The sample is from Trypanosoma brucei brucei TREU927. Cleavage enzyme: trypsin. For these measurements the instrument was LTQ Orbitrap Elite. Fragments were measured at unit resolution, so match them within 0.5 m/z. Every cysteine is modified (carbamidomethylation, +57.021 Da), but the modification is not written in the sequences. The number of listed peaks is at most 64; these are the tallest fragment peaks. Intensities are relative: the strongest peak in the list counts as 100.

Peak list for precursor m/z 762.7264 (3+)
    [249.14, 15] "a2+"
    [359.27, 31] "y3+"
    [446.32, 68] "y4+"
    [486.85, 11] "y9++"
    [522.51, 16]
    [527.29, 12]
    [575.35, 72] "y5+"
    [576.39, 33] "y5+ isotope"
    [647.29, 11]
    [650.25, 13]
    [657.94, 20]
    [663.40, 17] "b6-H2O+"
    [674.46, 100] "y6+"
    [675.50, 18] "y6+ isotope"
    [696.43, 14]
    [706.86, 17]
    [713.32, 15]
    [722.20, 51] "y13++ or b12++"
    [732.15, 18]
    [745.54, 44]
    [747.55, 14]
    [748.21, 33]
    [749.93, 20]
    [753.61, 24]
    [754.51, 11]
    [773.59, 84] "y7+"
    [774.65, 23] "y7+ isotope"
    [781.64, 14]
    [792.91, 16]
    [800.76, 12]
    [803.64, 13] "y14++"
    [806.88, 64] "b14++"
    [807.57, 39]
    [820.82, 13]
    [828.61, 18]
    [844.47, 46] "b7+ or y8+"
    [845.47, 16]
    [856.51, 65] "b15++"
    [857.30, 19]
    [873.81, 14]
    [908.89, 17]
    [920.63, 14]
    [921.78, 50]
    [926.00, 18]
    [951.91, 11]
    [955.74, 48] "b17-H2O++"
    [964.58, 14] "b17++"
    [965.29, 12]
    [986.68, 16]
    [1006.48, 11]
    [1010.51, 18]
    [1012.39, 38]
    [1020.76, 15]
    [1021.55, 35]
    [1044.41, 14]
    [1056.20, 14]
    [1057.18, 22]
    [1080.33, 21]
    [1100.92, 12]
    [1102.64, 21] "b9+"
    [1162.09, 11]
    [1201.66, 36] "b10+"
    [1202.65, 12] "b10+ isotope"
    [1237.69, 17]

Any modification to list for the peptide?
None.

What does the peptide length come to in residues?
The peptide is 20 residues long.

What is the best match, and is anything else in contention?
LYDTTSYEEVIQAVVESIAR
Posterior probability: 90%

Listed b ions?
b9, b10, b14, b15 and b17.